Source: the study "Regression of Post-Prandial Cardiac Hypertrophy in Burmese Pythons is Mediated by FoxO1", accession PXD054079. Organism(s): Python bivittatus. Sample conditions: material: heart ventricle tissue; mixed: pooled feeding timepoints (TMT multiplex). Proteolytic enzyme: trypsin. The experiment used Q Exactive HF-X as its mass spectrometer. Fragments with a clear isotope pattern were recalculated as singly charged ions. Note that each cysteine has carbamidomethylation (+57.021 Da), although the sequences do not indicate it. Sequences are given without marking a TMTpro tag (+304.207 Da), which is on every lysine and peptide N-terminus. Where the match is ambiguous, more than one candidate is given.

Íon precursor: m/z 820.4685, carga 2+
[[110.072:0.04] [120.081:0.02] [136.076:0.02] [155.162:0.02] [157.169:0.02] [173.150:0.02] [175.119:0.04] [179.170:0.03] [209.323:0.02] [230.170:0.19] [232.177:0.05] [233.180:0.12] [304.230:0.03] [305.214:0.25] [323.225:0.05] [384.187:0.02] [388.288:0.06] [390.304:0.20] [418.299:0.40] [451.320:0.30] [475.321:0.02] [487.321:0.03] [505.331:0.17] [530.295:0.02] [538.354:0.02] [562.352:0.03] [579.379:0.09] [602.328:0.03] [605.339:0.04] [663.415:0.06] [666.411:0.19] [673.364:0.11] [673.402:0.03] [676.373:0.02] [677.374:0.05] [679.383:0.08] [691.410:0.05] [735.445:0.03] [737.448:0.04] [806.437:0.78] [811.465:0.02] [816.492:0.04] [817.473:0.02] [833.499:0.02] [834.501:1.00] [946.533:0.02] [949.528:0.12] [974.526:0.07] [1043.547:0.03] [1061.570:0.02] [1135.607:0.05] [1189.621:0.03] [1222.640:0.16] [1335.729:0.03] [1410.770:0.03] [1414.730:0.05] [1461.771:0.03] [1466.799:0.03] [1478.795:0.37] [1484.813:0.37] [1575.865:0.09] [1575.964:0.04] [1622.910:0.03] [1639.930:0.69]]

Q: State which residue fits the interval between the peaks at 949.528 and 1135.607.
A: A residue mass of 186.079, that of tryptophan (W), matches the observed gap of 186.079.

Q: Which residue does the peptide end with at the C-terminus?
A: Lysine, written K.

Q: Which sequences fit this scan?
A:
1) ISWDPASQK, 99%

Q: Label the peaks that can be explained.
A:
m/z 305.214: whole tag
m/z 384.187: int PASQ
m/z 390.304: a1
m/z 418.299: b1
m/z 451.320: y1
m/z 487.321: b2-18
m/z 505.331: b2
m/z 562.352: y2-17
m/z 579.379: y2
m/z 663.415: a3
m/z 666.411: y3
m/z 673.402: b3-18
m/z 691.410: b3
m/z 737.448: y4
m/z 806.437: b4
m/z 811.465: precursor-18^2+
m/z 816.492: y5-18
m/z 817.473: y5-17
m/z 834.501: y5
m/z 946.533: a6
m/z 949.528: y6
m/z 974.526: b6
m/z 1043.547: b7-18
m/z 1135.607: y7
m/z 1189.621: b8
m/z 1222.640: y8
m/z 1639.930: precursor

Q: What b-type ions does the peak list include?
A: b1, b2, b3, b4, b6 and b8.

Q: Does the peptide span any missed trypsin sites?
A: Missed cleavages: none.

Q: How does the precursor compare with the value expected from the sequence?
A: The theoretical value, m/z 820.4686, yields a relative error of -0.1 ppm.